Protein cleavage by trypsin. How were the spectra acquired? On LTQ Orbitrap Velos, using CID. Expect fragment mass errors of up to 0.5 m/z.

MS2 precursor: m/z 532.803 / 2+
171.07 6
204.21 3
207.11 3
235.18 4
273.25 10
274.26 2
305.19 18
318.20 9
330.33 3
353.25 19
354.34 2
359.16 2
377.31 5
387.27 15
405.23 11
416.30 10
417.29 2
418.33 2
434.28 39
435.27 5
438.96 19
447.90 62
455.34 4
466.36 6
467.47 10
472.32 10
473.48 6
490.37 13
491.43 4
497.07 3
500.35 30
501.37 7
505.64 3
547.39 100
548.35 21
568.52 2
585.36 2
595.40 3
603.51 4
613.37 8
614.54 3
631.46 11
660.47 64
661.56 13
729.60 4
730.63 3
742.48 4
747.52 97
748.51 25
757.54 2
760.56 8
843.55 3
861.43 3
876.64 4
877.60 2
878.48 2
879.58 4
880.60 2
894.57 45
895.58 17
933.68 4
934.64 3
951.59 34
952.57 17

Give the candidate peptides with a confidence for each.
LGFSILETGK
Match confidence: near certain, 99%

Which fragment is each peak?
547.39 → y5
747.52 → y7
660.47 → y6
447.90 → y8(2+)
894.57 → y8
434.28 → y4
951.59 → y9
500.35 → b5-H2O
748.51 → y7+i
548.35 → y5+i
438.96 → y8-H2O(2+)
305.19 → y3
952.57 → y9+i
895.58 → y8+i
387.27 → b4-H2O
661.56 → y6+i
490.37 → a5
405.23 → b4
631.46 → b6
467.47 → y9-H2O(2+)
416.30 → y4-H2O
318.20 → b3
613.37 → b6-H2O
760.56 → b7
501.37 → b5-H2O+i
171.07 → b2
435.27 → y4+i
377.31 → a4
876.64 → y8-H2O
742.48 → b7-H2O
204.21 → y2
614.54 → b6-H2O+i
843.55 → b8-H2O
861.43 → b8

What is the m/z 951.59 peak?
m/z: 951.59 | Ion: y9 | Description: the last 9 residues (GFSILETGK), charge 1+